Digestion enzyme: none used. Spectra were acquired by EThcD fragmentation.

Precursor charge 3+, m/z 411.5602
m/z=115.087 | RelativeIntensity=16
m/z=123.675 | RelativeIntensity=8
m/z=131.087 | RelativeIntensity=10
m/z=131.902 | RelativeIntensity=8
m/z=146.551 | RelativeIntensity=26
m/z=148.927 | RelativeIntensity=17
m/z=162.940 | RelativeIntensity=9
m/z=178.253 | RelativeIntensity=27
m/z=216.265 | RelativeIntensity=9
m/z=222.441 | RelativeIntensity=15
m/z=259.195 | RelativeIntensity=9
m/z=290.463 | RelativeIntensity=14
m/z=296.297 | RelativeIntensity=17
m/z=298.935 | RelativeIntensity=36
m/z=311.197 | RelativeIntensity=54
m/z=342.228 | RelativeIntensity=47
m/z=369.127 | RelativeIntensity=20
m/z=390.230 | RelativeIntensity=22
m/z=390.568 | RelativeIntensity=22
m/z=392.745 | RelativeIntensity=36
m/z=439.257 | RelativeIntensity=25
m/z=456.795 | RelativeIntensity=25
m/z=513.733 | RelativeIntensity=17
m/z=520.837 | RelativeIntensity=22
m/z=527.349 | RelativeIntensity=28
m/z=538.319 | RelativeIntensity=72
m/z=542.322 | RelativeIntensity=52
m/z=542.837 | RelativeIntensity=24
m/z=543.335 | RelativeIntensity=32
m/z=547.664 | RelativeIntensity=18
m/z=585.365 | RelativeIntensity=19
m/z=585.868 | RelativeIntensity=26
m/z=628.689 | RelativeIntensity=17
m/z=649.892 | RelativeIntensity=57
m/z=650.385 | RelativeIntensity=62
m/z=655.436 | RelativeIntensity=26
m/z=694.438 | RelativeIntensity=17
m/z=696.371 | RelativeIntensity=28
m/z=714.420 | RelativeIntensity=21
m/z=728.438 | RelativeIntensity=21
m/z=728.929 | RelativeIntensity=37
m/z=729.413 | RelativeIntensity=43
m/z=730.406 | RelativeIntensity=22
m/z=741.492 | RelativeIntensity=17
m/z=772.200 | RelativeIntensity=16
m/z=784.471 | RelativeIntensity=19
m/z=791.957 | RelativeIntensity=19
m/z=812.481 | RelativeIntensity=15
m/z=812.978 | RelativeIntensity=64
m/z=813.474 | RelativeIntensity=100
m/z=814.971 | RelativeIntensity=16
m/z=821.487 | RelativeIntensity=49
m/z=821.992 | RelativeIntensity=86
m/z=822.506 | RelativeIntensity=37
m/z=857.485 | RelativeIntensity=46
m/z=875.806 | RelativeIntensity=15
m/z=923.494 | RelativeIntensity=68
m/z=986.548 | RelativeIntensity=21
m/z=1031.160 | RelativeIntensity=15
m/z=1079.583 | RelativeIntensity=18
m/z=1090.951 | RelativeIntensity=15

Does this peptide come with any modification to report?
Yes, namely oxidation on M9.

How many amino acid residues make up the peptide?
Peptide length = 9 residues.

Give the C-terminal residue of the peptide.
Residue: methionine (M).

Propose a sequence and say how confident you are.
* HRQVRKYVM[+15.9949]: 98%

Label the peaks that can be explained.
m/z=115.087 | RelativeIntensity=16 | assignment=?
m/z=123.675 | RelativeIntensity=8 | assignment=?
m/z=131.087 | RelativeIntensity=10 | assignment=?
m/z=131.902 | RelativeIntensity=8 | assignment=?
m/z=146.551 | RelativeIntensity=26 | assignment=?
m/z=148.927 | RelativeIntensity=17 | assignment=?
m/z=162.940 | RelativeIntensity=9 | assignment=?
m/z=178.253 | RelativeIntensity=27 | assignment=?
m/z=216.265 | RelativeIntensity=9 | assignment=?
m/z=222.441 | RelativeIntensity=15 | assignment=?
m/z=259.195 | RelativeIntensity=9 | assignment=?
m/z=290.463 | RelativeIntensity=14 | assignment=?
m/z=296.297 | RelativeIntensity=17 | assignment=?
m/z=298.935 | RelativeIntensity=36 | assignment=?
m/z=311.197 | RelativeIntensity=54 | assignment=c2
m/z=342.228 | RelativeIntensity=47 | assignment=?
m/z=369.127 | RelativeIntensity=20 | assignment=?
m/z=390.230 | RelativeIntensity=22 | assignment=parent-CH4SO+++
m/z=390.568 | RelativeIntensity=22 | assignment=parent-CH4SO+++ isotope
m/z=392.745 | RelativeIntensity=36 | assignment=?
m/z=439.257 | RelativeIntensity=25 | assignment=c3
m/z=456.795 | RelativeIntensity=25 | assignment=?
m/z=513.733 | RelativeIntensity=17 | assignment=?
m/z=520.837 | RelativeIntensity=22 | assignment=?
m/z=527.349 | RelativeIntensity=28 | assignment=?
m/z=538.319 | RelativeIntensity=72 | assignment=c4
m/z=542.322 | RelativeIntensity=52 | assignment=?
m/z=542.837 | RelativeIntensity=24 | assignment=c8++
m/z=543.335 | RelativeIntensity=32 | assignment=c8++ isotope
m/z=547.664 | RelativeIntensity=18 | assignment=?
m/z=585.365 | RelativeIntensity=19 | assignment=?
m/z=585.868 | RelativeIntensity=26 | assignment=?
m/z=628.689 | RelativeIntensity=17 | assignment=?
m/z=649.892 | RelativeIntensity=57 | assignment=?
m/z=650.385 | RelativeIntensity=62 | assignment=?
m/z=655.436 | RelativeIntensity=26 | assignment=?
m/z=694.438 | RelativeIntensity=17 | assignment=c5
m/z=696.371 | RelativeIntensity=28 | assignment=z5
m/z=714.420 | RelativeIntensity=21 | assignment=?
m/z=728.438 | RelativeIntensity=21 | assignment=?
m/z=728.929 | RelativeIntensity=37 | assignment=?
m/z=729.413 | RelativeIntensity=43 | assignment=?
m/z=730.406 | RelativeIntensity=22 | assignment=?
m/z=741.492 | RelativeIntensity=17 | assignment=?
m/z=772.200 | RelativeIntensity=16 | assignment=?
m/z=784.471 | RelativeIntensity=19 | assignment=?
m/z=791.957 | RelativeIntensity=19 | assignment=?
m/z=812.481 | RelativeIntensity=15 | assignment=?
m/z=812.978 | RelativeIntensity=64 | assignment=?
m/z=813.474 | RelativeIntensity=100 | assignment=?
m/z=814.971 | RelativeIntensity=16 | assignment=?
m/z=821.487 | RelativeIntensity=49 | assignment=?
m/z=821.992 | RelativeIntensity=86 | assignment=?
m/z=822.506 | RelativeIntensity=37 | assignment=c6
m/z=857.485 | RelativeIntensity=46 | assignment=?
m/z=875.806 | RelativeIntensity=15 | assignment=?
m/z=923.494 | RelativeIntensity=68 | assignment=z7
m/z=986.548 | RelativeIntensity=21 | assignment=?
m/z=1031.160 | RelativeIntensity=15 | assignment=?
m/z=1079.583 | RelativeIntensity=18 | assignment=z8
m/z=1090.951 | RelativeIntensity=15 | assignment=?

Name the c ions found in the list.
c2, c3, c4, c5, c6 and c8.